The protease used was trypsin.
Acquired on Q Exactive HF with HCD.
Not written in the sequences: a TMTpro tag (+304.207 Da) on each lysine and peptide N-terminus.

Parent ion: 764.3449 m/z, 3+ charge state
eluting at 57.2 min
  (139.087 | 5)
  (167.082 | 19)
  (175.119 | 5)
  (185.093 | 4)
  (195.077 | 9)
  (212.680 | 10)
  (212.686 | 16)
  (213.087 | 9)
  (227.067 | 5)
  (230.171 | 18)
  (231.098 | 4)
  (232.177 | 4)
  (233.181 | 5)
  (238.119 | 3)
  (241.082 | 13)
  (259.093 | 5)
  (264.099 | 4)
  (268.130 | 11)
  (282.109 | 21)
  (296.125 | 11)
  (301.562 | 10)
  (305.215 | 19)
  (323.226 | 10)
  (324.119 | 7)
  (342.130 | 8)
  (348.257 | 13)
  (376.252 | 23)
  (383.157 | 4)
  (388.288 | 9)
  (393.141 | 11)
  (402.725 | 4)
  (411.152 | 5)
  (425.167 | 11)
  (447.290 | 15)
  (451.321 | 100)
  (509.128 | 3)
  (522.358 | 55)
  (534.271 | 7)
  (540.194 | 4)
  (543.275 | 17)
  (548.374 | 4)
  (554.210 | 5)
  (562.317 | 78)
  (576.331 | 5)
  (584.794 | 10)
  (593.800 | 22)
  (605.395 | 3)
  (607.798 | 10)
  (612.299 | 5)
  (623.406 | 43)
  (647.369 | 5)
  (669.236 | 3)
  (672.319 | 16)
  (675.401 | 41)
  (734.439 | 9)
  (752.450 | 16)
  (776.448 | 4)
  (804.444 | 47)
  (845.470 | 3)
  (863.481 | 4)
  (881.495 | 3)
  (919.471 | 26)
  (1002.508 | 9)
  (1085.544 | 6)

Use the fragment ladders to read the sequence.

For precursor m/z 764.3449 and charge 3+: neutral mass 2290.013 Da.

y series, read from the C-terminus, beginning at water plus a proton (19.018):
y1 451.321: +432.303 = K(+304.21)
y2 522.358: +71.037 = A
y3 623.406: +101.048 = T
y4 752.450: +129.044 = E
y5 881.495: +129.045 = E
Whole peptide (MH+) minus the last y ion: 1409.53 = a gap, left open

The b ions, taken from the N-terminus, build up from a proton (1.007):
b1 376.252: +375.245 = A with the terminal +304.21
b2 447.290: +71.038 = A
b3 562.317: +115.027 = D
b4 675.401: +113.084 = L/I
b5 804.444: +129.043 = E
b6 919.471: +115.027 = D

Joining the ladders at b 919.471 and y 881.495: 491.06 = a gap, left open

What the steps support is AADLED[gap 491.06]EETAK; they leave the rest open. I and L are not distinguished.

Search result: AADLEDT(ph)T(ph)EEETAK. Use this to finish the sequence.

The gap of 491.06 is T(ph)T(ph)E, calculated 491.071.
The whole peptide comes to 2290.015 Da, against 2290.013 measured.

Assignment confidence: 0.99
Matched peaks: internal ET-18 (213.087); internal ET (231.098); internal EE-18 (241.082); internal EE (259.093); intact tag (305.215); a1 (348.257); b1 (376.252); b2 (447.290); y1 (451.321); y2 (522.358); b3 (562.317); y3-18 (605.395); y3 (623.406); b4 (675.401); y4-18 (734.439); y4 (752.450); a5 (776.448); b5 (804.444); y5-18 (863.481); y5 (881.495); b6 (919.471); b7-98 (1002.508)